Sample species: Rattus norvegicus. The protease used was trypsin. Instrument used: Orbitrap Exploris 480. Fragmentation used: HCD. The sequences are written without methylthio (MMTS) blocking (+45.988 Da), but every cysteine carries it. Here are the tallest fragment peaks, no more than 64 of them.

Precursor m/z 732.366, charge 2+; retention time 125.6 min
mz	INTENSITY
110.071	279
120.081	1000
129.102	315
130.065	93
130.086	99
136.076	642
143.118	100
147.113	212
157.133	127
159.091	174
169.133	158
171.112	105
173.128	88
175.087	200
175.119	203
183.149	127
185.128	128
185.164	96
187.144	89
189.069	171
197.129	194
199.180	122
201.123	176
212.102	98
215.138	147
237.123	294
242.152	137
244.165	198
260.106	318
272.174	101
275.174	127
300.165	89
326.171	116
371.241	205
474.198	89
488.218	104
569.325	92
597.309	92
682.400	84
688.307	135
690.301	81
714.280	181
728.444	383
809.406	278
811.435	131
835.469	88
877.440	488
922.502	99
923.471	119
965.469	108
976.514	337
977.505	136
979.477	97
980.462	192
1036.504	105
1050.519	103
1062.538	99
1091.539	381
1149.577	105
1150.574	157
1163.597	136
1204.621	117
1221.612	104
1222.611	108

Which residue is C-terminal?
That is arginine (R).

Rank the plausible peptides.
#1 MGALDVCPFIPVR, confident, 99%

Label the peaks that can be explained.
120.08 → imm(F)
175.12 → y1
189.07 → b2
242.15 → GAL internal
260.11 → b3
371.24 → y3
488.22 → b5
728.44 → y6
877.44 → y7
976.51 → y8
1091.54 → y9
1204.62 → y10

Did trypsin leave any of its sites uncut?
No, none.

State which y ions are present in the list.
y1, y3, y6, y7, y8, y9 and y10.